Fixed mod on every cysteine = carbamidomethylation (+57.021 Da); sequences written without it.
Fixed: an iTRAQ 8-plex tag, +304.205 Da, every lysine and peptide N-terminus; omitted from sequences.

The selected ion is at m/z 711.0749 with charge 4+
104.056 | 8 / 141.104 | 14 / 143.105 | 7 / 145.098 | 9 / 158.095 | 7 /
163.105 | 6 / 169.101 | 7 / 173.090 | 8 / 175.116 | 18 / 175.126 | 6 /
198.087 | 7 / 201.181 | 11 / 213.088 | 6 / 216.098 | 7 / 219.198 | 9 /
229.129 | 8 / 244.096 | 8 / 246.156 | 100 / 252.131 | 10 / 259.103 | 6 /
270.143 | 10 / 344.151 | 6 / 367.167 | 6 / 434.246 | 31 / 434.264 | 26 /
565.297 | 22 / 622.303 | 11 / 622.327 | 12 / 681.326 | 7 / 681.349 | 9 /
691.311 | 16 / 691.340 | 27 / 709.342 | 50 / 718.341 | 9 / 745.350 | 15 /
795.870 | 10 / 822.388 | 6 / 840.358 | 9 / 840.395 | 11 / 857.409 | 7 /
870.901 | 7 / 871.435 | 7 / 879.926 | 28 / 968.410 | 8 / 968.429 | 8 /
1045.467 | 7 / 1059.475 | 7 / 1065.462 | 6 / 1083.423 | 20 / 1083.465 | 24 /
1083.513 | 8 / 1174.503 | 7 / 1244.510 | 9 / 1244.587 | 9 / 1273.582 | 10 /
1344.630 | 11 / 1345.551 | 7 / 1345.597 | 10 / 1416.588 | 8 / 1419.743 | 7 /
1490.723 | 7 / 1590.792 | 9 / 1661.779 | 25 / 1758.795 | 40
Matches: {"EMGSMQDPATAGASQSNREEVDAR": "99%"}
Modified residues: only the fixed ones
Chemical formula: C105[13C]7H185N36[15N]O45S2
Precursor mass error: -9.4 ppm
Share of listed intensity explained: 60%
Bond coverage: 13 of 23
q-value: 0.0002
Protein: RRM domain-containing protein (Ahy_A03g010582, A0A445DMT5)
Protein positions: 45-68
Protein's organism: Arachis hypogaea
Neutral mass: 2840.270 Da
What each peak is: 104.06: Imm-M | 145.10: internal AT-CO | 158.10: y(1)-NH3+ | 173.09: internal AT | 175.12: y(1)+ | 198.09: internal SQ-H2O | 213.09: internal DP | 216.10: internal SQ | 229.13: y(2)-NH3+ | 246.16: y(2)+ | 252.13: internal PAT-H2O | 270.14: internal PAT | 344.15: y(3)-NH3+ | 565.30: b(2)+ | 622.33: b(3)+ | 681.33: y(12)++ | 681.35: a(4)+ | 691.34: b(4)-H2O+ | 709.34: b(4)+ | 718.34: y(6)+ | 745.35: y(14)++ | 795.87: y(15)++ | 822.39: b(5)-H2O+ | 840.40: b(5)+ | 857.41: y(7)-NH3+ | 870.90: y(17)-H2O++ | 879.93: y(17)++ | 968.43: b(6)+ | 1065.46: b(7)-H2O+ | 1083.47: b(7)+ | 1273.58: y(11)-NH3+ | 1344.63: y(12)-NH3+ | 1661.78: y(16)+

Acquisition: Source organism: Arachis hypogaea. Conditions of this sample: run type: fraction series; material: shell; extract: high-pH reversed-phase peptide fraction; itraq channels: mixed treatment conditions. Enzyme used for proteolysis: trypsin. Acquired on TripleTOF 5600.